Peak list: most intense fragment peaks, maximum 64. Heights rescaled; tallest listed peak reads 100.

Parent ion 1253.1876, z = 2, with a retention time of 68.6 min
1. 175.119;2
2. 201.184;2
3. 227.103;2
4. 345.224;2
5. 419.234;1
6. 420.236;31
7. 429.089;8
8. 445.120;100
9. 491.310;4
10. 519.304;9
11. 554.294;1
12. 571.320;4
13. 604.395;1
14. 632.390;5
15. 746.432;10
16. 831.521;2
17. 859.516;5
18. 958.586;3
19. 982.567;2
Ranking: {"(+304.21)-DVLNLVYLC(+57.02)EALNLPEVAR": "confident"}
Mods: an iTRAQ 8-plex tag on the N-terminus and carbamidomethylation on C9
Explained intensity: 43%
Backbone bonds with an ion: 10 of 18
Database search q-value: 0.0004
Measured neutral mass: 2504.361 Da
Order not shown by the fragments: Y7-E10, A11-L14, P15-E16, V17-A18
Assigned peaks: 175.119 y1, 227.103 int(PE), 345.224 y3, 420.236 b1, 491.310 a2, 519.304 b2, 554.294 y5-NH3, 571.320 y5, 604.395 a3, 632.390 b3, 746.432 b4, 831.521 a5, 859.516 b5, 958.586 b6, 982.567 y9

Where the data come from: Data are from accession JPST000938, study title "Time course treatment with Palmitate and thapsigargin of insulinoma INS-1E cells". Sample: Rattus rattus. Proteins digested, iTRAQ 8-plex labelled, pooled, fractionated by liquid chromatography (fractions each run separately), analysed by LC-MS/MS on LTQ Orbitrap Velos. Sample details: material: INS-1E insulinoma cells; strain: INS-1E. Enzymatic digestion was performed using trypsin. The mass spectrometer used was LTQ Orbitrap Velos, with HCD as the fragmentation method.